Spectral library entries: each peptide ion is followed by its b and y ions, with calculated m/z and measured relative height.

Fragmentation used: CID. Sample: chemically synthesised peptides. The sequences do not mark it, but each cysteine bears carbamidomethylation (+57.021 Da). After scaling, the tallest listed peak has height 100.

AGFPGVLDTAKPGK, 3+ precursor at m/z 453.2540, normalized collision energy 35
276.134 8 b3
493.287 4 y10++
541.814 100 y11++
615.348 10 y12++
643.859 7 y13++

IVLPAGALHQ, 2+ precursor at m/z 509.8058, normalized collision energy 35
213.160 40 b2
284.135 3 y2
326.244 35 b3
347.188 16 y7++
397.219 3 y3
403.730 60 y8++
423.297 1 b4
436.771 2 b9++
453.264 3 y9++
468.257 2 y4
494.334 3 b5
525.278 3 y5
551.355 1 b6
596.315 2 y6
622.392 1 b7
693.368 100 y7
735.476 2 b8
806.452 32 y8
872.535 2 b9

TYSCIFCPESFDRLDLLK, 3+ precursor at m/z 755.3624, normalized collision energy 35
265.118 5 b2
352.150 1 b3
553.814 1 y9++
625.265 3 b5
666.862 3 y11++
746.877 11 y12++
820.411 40 y13++
876.953 18 y14++
956.968 20 y15++
1000.484 100 y16++
1002.945 3 b16++

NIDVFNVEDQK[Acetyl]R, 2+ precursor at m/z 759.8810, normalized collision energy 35
228.134 6 b2
343.161 21 b3
345.224 13 y2
442.230 20 b4
473.283 15 y3
539.270 4 y8++
588.310 42 y4
589.298 24 b5
646.318 11 y10++
672.825 1 b11++
702.859 4 y11++
703.341 16 b6
717.353 100 y5
802.409 45 b7
816.421 32 y6
930.464 66 y7
931.452 27 b8
1046.479 9 b9
1077.532 95 y8
1174.537 9 b10
1176.601 16 y9
1291.628 43 y10
1344.643 11 b11

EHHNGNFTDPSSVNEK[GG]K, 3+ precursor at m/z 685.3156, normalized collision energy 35
267.109 4 b2
389.251 6 y2
404.168 2 b3
409.722 5 y6++
418.675 3 b7++
453.238 1 y7++
469.199 3 b8++
501.764 100 y8++
518.211 25 b4
526.713 13 b9++
559.278 12 y9++
575.232 4 b5
609.802 5 y10++
618.755 3 b11++
632.336 14 y4
662.271 5 b12++
711.805 5 b13++
731.405 8 y5
768.868 4 y13++
818.437 11 y6
825.890 5 y14++
833.348 5 b15++
836.343 2 b7
894.419 22 y15++
905.469 8 y7
937.391 2 b8
954.417 5 b16++
962.948 1 y16++
1002.521 26 y8
1052.418 16 b9
1117.548 4 y9
1218.596 1 y10

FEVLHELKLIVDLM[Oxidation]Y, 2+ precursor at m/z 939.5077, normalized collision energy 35
277.118 3 b2
329.117 23 y2
376.187 16 b3
442.201 16 y3
489.271 4 b4
498.779 3 b8++
505.783 3 y8++
555.321 5 b9++
557.228 12 y4
562.325 1 y9++
611.863 5 b10++
626.330 15 b5
626.846 7 y10++
656.296 25 y5
661.398 8 b11++
695.376 12 y11++
718.911 16 b12++
751.918 9 y12++
755.372 30 b6
769.380 22 y6
775.453 27 b13++
801.452 11 y13++
848.971 96 b14++
865.974 7 y14++
868.456 53 b7
882.464 20 y7
996.551 21 b8
1010.559 20 y8
1109.635 32 b9
1123.643 21 y9
1222.719 89 b10
1252.686 22 y10
1321.788 100 b11
1389.745 21 y11
1436.815 41 b12
1502.829 5 y12
1549.899 38 b13

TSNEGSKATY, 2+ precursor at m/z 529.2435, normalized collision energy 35
182.081 48 y1
189.087 10 b2
283.129 30 y2
303.130 3 b3
352.664 3 b7++
354.166 11 y3
378.182 3 y7++
388.183 7 b8++
432.173 30 b4
435.204 39 y8++
438.707 44 b9++
478.720 10 y9++
482.261 18 y4
489.194 25 b5
569.293 7 y5
576.226 5 b6
626.314 64 y6
704.321 20 b7
755.357 25 y7
775.358 43 b8
869.400 36 y8
876.406 100 b9

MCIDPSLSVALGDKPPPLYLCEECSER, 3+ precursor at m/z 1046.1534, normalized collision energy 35
405.162 3 b3
520.189 8 b4
680.267 1 y5
776.842 4 y12++
809.309 1 y6
817.358 5 b7
825.369 21 y13++
889.416 8 y14++
904.390 2 b8
946.486 2 b18++
969.340 5 y7
975.440 19 y16++
1003.459 7 b9
1028.018 8 b19++
1031.982 8 y17++
1067.501 11 y18++
1074.496 2 b10
1082.424 2 y8
1084.560 2 b20++
1117.035 9 y19++
1160.551 19 y20++
1187.580 4 b11
1217.093 2 y21++
1229.097 1 b22++
1244.601 2 b12
1245.487 3 y9
1260.609 4 y22++
1293.618 1 b23++
1309.135 100 y23++
1358.572 2 y10
1359.628 3 b13
1366.649 63 y24++
1423.191 65 y25++
1487.723 4 b14
1503.206 4 y26++
1649.730 4 y13
1777.825 1 y14
1778.882 2 b17

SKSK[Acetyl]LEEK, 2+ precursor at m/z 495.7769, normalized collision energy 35
147.113 5 y1
216.134 23 b2
237.140 2 b4++
276.155 29 y2
293.682 1 b5++
303.166 2 b3
358.203 2 b6++
388.213 5 y6++
405.198 7 y3
422.724 2 b7++
452.261 12 y7++
473.272 8 b4
518.282 8 y4
586.356 7 b5
688.388 15 y5
715.398 37 b6
775.420 100 y6
844.441 20 b7